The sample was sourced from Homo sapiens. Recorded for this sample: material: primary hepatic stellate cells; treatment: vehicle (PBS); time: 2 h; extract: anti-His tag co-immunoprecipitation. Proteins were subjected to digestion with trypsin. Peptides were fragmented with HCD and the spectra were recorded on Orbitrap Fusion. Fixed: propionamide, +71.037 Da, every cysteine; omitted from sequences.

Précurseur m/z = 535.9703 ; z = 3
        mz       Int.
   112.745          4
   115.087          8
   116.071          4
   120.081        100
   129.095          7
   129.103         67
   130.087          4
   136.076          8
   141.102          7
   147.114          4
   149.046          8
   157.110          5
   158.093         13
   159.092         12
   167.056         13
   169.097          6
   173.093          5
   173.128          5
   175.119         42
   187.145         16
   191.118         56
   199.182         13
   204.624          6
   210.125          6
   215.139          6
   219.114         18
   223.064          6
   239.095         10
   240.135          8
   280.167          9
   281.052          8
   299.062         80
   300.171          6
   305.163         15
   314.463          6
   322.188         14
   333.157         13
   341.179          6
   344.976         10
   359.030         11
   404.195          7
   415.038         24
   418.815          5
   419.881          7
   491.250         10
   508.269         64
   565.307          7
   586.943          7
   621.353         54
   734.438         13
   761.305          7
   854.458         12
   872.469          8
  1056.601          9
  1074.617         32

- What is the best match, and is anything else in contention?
  AFNAKPAATIIWFR
Confidence: 99%
Could also be: none in contention

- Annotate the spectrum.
  F immonium at 120.081, y3 at 508.269, a2 at 191.118, y4 at 621.353, y1 at 175.119, y9 at 1074.617, b2 at 219.114, int TI-CO at 187.145, a3 at 305.163, y2 at 322.188, b3 at 333.157, y5 at 734.438, y1-NH3 at 158.093, W immonium at 159.092, b9-H2O at 854.458, y9-H2O at 1056.601, b9 at 872.469, int PAA at 240.135, b4 at 404.195, int PA-CO at 141.102, int PA at 169.097, int IW at 300.171, int TI at 215.139, y1-H2O at 157.110, int AT at 173.093